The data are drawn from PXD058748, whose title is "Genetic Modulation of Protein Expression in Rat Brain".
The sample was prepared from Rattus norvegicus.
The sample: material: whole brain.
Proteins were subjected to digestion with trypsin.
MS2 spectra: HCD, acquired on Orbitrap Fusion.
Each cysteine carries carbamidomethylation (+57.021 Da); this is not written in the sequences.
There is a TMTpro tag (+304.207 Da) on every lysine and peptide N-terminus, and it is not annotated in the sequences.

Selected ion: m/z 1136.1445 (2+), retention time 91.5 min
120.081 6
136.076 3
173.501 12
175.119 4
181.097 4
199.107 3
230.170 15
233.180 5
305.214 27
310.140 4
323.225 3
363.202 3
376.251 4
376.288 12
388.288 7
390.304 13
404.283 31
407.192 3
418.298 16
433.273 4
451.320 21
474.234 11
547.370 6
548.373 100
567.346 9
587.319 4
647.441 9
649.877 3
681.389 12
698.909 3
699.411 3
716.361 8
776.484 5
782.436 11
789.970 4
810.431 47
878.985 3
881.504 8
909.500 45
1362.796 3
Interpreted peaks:
m/z 120.08: Imm-F
m/z 136.08: Imm-Y
m/z 181.10: internal PT-H2O
m/z 199.11: internal PT
m/z 305.21: cleaved tag
m/z 376.29: a1
m/z 404.28: b1
m/z 451.32: y1
m/z 474.23: internal PTFQ
m/z 548.37: y2
m/z 567.35: b2
m/z 587.32: internal PTFQL
m/z 647.44: y3
m/z 681.39: b3
m/z 716.36: internal PTFQLE
m/z 776.48: y4
m/z 782.44: a4
m/z 810.43: b4
m/z 881.50: a5
m/z 909.50: b5
m/z 1362.80: y9
Potential peptides:
- VYNEVPTFQLEVPK (0.99)
PTMs: only the fixed ones
Bond coverage: 9 of 13
Protein's organism: Rattus norvegicus